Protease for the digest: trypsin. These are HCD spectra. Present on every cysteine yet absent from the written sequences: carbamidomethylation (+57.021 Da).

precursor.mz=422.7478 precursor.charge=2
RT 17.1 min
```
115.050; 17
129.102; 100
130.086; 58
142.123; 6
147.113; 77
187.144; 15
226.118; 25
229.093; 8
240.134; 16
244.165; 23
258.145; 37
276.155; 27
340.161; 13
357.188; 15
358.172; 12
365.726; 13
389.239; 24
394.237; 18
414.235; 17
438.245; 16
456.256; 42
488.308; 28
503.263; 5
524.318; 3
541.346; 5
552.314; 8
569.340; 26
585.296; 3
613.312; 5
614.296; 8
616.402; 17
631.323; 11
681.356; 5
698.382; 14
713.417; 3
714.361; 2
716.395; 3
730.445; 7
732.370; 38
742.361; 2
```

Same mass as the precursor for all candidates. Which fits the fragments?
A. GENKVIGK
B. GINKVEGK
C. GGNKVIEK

GGNKVIEK, option C. For the b and y ions, the match counts are 3 for A, 3 for B and 14 for C.

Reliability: firm, 99%
Assigned peaks: 129.102: y1-H2O, 147.113: y1, 130.086: y1-NH3, 456.256: b5, 258.145: y2-H2O, 488.308: y4, 276.155: y2, 569.340: b6, 389.239: y3, 394.237: y7(2+), 616.402: y5, 414.235: precursor-NH3(2+), 115.050: b2, 438.245: b5-H2O, 357.188: b4, 698.382: b7, 340.161: b4-NH3, 365.726: y6(2+), 229.093: b3, 552.314: b6-NH3, 730.445: y6, 541.346: a6, 681.356: b7-NH3, 713.417: y6-NH3